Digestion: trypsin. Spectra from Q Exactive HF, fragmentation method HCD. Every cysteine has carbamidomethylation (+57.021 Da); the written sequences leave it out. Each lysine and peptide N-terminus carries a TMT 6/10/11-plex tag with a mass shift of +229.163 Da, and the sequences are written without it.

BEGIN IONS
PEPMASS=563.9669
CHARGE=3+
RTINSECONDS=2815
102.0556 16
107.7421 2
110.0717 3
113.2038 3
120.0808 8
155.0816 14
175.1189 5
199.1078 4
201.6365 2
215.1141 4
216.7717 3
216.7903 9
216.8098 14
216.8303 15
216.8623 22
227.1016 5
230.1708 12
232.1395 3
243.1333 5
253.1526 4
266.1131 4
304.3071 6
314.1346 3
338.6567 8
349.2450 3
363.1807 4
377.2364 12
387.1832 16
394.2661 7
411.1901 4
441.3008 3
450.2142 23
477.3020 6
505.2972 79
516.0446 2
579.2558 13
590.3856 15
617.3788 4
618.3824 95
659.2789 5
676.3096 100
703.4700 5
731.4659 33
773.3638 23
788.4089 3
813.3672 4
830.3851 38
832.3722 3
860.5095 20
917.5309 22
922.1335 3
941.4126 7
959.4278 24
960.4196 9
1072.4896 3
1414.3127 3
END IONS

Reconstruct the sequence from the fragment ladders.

The neutral mass is 1688.879 Da for the 3+ precursor at m/z 563.9669.

The y-ion series, read from the C-terminus, with a start of 19.018 (water plus a proton):
y1 175.1189: +156.1011 = R
y2 232.1395: +57.0206 = G
y3 363.1807: +131.0412 = M
y4 450.2142: +87.0335 = S
y5 579.2558: +129.0416 = E
y6 676.3096: +97.0538 = P
y7 773.3638: +97.0542 = P
y8 830.3851: +57.0213 = G
y9 959.4278: +129.0427 = E
From the last y ion to the whole peptide (MH+): 730.46 = an unread stretch

We read the b series from the N-terminus, starting from a proton (1.007):
b1 377.2364: +376.2291 = F with the terminal +229.16
b2 505.2972: +128.0608 = Q
b3 618.3824: +113.0852 = L/I
b4 731.4659: +113.0835 = L/I
b5 860.5095: +129.0436 = E
b6 917.5309: +57.0214 = G

Match = FQLLEGPPESMGR, mass (calc.) = 1688.876 Da. Note that the steps do not separate L from I.

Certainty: near certain
Ion assignments:
* 676.3096 = y6
* 618.3824 = b3
* 505.2972 = b2
* 830.3851 = y8
* 731.4659 = b4
* 959.4278 = y9
* 450.2142 = y4
* 773.3638 = y7
* 917.5309 = b6
* 860.5095 = b5
* 102.0556 = Imm-E
* 387.1832 = y7^2
* 590.3856 = a3
* 155.0816 = internal GP
* 579.2558 = y5
* 377.2364 = b1
* 230.1708 = cleaved tag
* 338.6567 = y6^2
* 120.0808 = Imm-F
* 941.4126 = y9-H2O
* 477.3020 = a2
* 243.1333 = internal LE
* 703.4700 = a4
* 659.2789 = y6-NH3
* 175.1189 = y1
* 227.1016 = internal PE
* 411.1901 = internal PPES
* 215.1141 = y2-NH3
* 363.1807 = y3
* 199.1078 = internal PE-CO
* 232.1395 = y2
* 314.1346 = internal PES
* 349.2450 = a1